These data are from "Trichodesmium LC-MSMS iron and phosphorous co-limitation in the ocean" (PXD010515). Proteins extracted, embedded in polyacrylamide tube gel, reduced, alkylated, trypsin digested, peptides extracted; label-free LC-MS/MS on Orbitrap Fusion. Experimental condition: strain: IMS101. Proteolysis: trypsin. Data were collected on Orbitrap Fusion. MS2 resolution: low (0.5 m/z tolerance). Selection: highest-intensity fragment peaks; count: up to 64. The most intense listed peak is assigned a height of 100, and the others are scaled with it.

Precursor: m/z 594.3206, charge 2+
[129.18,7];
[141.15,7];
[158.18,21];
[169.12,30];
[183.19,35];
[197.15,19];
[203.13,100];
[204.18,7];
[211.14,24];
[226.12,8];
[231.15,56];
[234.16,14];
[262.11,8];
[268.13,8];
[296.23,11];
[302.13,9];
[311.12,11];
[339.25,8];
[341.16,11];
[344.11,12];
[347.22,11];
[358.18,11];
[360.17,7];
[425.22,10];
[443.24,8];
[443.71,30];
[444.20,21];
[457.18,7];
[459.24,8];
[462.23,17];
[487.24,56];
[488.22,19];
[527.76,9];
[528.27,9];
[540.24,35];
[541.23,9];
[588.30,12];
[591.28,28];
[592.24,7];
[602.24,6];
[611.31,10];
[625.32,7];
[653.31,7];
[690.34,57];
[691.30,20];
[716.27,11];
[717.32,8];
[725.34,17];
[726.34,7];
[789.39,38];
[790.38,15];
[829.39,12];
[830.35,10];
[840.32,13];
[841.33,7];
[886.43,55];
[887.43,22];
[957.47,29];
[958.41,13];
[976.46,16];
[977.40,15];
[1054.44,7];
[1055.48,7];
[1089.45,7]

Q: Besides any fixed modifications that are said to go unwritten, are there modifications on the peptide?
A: Negative.

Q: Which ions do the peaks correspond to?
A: 234.16 = y2 | 347.22 = y3 | 462.23 = y4 | 591.28 = y5 | 296.23 = y5(2+) | 690.34 = y6 | 789.39 = y7 | 886.43 = y8 | 443.71 = y8(2+) | 957.47 = y9 | 231.15 = b2 | 302.13 = b3 | 726.34 = b7 | 129.18 = y1-H2O | 203.13 = a2 | 592.24 = y5 M+1 | 691.30 = y6 M+1 | 790.38 = y7 M+1 | 887.43 = y8 M+1 | 958.41 = y9 M+1

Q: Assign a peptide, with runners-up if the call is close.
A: {"MVAPVVEDISK": "99%"}

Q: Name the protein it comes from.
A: Thioredoxin (Tery_3312, Q10ZA8), residues 37 to 47.